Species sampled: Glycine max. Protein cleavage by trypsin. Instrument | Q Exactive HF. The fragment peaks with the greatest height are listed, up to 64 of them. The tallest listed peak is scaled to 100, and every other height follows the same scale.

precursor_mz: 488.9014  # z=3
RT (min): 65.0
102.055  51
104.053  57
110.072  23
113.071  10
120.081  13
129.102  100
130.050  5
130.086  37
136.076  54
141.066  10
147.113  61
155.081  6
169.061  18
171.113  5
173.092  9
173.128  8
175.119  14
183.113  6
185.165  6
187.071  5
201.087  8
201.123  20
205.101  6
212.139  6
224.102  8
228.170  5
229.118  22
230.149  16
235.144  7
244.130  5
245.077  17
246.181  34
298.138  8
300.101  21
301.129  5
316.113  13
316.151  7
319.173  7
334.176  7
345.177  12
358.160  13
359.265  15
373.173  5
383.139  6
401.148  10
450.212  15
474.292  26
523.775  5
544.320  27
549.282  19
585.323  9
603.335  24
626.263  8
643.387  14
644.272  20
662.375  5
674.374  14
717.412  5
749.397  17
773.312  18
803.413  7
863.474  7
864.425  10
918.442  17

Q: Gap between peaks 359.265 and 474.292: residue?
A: The interval measures 115.027 and matches aspartate (D), residue mass 115.027.

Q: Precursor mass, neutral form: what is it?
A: 1463.682 Da, the result of (m/z minus 1.00728) times 3.

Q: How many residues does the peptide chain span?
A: The peptide has 13 residues.

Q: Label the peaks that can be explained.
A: 147.113 [y1 +K] | 246.181 [y2 +V] | 359.265 [y3 +L] | 474.292 [y4 +D] | 603.335 [y5 +E] | 674.374 [y6 +A] | 803.413 [y7 +E] | 918.442 [y8 +D] | 523.775 [y9++ +K] | 187.071 [b2 +EG] | 129.102 [y1-H2O] | 130.086 [y1-NH3] | 228.170 [y2-H2O] | 585.323 [y5-H2O] | 169.061 [b2-H2O] | 300.101 [b3-H2O] | 401.148 [b4-H2O] | 644.272 [b6-H2O] | 773.312 [b7-H2O] | 102.055 [a1] | 173.092 [internal-EA-CO] | 201.087 [internal-EA] | 212.139 [internal-TK-H2O] | 230.149 [internal-TK] | 244.130 [internal-KD] | 245.077 [internal-DE] | 316.113 [internal-DEA] | 345.177 [internal-TKD] | 358.160 [internal-EDL] | 373.173 [internal-KDE] | 104.053 [Imm-M]

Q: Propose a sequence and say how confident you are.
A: EGMTKDEAEDLVK
Confidence in the match: 0.99
Looks chimeric with: LDSLVMGSR (2+), giving 175.119 [y1] | 229.118 [b2] | 316.151 [b3] | 319.173 [y3] | 450.212 [y4] | 549.282 [y5] | 749.397 [y7] | 864.425 [y8]